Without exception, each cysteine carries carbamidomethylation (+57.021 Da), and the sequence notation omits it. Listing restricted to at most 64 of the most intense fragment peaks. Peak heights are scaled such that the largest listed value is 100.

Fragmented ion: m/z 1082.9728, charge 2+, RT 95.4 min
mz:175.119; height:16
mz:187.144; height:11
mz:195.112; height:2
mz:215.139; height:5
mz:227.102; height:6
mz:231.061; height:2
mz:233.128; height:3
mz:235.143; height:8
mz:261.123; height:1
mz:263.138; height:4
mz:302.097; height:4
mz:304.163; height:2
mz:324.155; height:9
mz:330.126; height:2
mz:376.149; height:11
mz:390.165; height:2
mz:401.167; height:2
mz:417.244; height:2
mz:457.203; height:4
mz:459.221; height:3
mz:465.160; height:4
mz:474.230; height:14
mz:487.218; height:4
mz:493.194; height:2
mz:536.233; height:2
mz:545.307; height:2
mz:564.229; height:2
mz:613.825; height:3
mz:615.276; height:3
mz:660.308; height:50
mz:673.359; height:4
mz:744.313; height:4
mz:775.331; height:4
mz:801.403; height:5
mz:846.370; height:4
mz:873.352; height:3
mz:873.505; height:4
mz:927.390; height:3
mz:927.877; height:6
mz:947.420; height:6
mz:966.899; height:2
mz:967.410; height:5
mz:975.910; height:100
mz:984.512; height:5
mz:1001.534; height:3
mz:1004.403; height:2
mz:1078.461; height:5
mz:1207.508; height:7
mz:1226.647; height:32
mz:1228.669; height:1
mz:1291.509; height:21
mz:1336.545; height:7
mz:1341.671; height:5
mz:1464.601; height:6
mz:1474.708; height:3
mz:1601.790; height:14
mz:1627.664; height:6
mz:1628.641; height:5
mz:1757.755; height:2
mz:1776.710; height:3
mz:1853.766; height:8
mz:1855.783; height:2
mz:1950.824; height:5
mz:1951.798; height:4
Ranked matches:
#1 TIPPEYQEEMTADWPSDR, probability 0.99
Molecular formula: C94H137N23O34S | Theoretical neutral mass: 2163.9419 Da | Mass error: -5.0 ppm | Bonds covered: 13 of 17 | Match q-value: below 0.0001 | Organism: Ruegeria pomeroyi | Observed mass: 2163.931 Da | Order not fixed by the main ion series: T1-I2, P4-E5, P15-D17
Assignments: 975.910 [y16++] | 660.308 [y5] | 175.119 [y1] | 474.230 [y4] | 187.144 [a2] | 324.155 [internal PPE] | 1853.766 [y15] | 1207.508 [y10] | 1336.545 [y11] | 227.102 [internal PE] | 1627.664 [y13] | 1464.601 [y12] | 947.420 [y8] | 1078.461 [y9] | 967.410 [y16-H2O++ isotope] | 215.139 [b2] | 1950.824 [y16] | 487.218 [internal PPEY] | 846.370 [y7] | 744.313 [internal PPEYQE] | 775.331 [y6] | 457.203 [y4-NH3] | 927.390 [y15++] | 615.276 [internal PPEYQ] | 390.165 [internal PEY] | 966.899 [y16-H2O++] | 195.112 [internal PP]

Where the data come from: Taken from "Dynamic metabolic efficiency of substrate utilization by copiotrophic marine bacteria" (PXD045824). The study's record names Alteromonas macleodii and Ruegeria pomeroyi DSS-3. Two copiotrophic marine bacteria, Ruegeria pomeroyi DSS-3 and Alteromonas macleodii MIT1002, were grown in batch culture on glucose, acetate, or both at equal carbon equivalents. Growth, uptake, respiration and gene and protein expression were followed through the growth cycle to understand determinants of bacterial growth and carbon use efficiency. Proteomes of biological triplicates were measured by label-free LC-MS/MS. Conditions of this sample: strain: DSS-3; material: cells; medium: acetate. Proteolysis was carried out with trypsin. Measured on Orbitrap Fusion.